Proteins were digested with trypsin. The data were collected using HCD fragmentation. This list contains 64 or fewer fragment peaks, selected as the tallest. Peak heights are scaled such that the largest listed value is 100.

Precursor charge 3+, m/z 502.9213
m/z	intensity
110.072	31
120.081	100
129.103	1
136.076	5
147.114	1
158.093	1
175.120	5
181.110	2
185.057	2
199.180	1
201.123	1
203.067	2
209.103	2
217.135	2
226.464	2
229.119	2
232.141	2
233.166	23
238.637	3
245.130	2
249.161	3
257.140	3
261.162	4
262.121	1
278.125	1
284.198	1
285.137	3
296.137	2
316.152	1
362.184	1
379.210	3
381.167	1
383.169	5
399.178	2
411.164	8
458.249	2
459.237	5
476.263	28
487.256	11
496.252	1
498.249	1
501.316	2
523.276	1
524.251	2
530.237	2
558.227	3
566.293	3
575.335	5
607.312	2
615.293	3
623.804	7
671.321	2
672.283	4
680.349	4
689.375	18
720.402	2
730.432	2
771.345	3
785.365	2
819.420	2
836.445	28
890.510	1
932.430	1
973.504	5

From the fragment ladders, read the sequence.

Since the precursor at m/z 502.9213 has charge 3+, its neutral mass is 1505.742 Da.

y series, C-terminal end first, starting from the mass of water plus a proton (19.018):
y1 175.120: +156.102 = R
y2 232.141: +57.021 = G
y3 379.210: +147.069 = F
y4 476.263: +97.053 = P
y5 575.335: +99.072 = V
y6 689.375: +114.040 = N
y7 836.445: +147.070 = F
y8 973.504: +137.059 = H
Step from the final y ion to the whole peptide (MH+): 533.25 = residues not identified by this step

The b-ion series, read from the N-terminus, with a start of 1.007 (one proton):
b2 261.162: +260.155 = maybe F + L/I; order not shown
b 671.321: +410.159 = residues not identified by this step
b 932.430: +261.109 = maybe F + N; order not shown

Given the precursor mass, the b ion at 261.162 and the y ion at 973.504 break bonds that are 273.09 apart: residues not identified by this step

Partial sequence: (260.155 Da)(273.09 Da)HFNVPFGR.

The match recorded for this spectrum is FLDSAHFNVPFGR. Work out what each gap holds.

260.155 = FL (calculated 260.152)
273.09 = DSA (calculated 273.096)
Calculated mass 1505.742 Da; observed 1505.742 Da.

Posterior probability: 99%
Peak labels:
| m/z | ion |
|---|---|
| 110.07 | immonium H |
| 120.08 | immonium F |
| 158.09 | y1-NH3 |
| 175.12 | y1 |
| 181.11 | internal AH-CO |
| 185.06 | internal DS-H2O |
| 201.12 | internal LD-CO |
| 203.07 | internal DS |
| 209.10 | internal AH |
| 217.14 | internal PF-CO |
| 229.12 | internal LD |
| 232.14 | y2 |
| 233.17 | a2 |
| 238.64 | y4++ |
| 245.13 | internal PF |
| 257.14 | internal HF-CO |
| 261.16 | b2 |
| 262.12 | internal FN |
| 278.13 | internal SAH-H2O |
| 285.14 | internal HF |
| 296.14 | internal SAH |
| 316.15 | internal LDS |
| 362.18 | y3-NH3 |
| 379.21 | y3 |
| 399.18 | internal HFN |
| 411.16 | internal DSAH |
| 459.24 | y4-NH3 |
| 476.26 | y4 |
| 487.26 | y8++ |
| 498.25 | internal HFNV |
| 566.29 | y10++ |
| 575.34 | y5 |
| 615.29 | y11-NH3++ |
| 623.80 | y11++ |
| 671.32 | b6 |
| 680.35 | y12++ |
| 689.38 | y6 |
| 819.42 | y7-NH3 |
| 836.45 | y7 |
| 932.43 | b8 |
| 973.50 | y8 |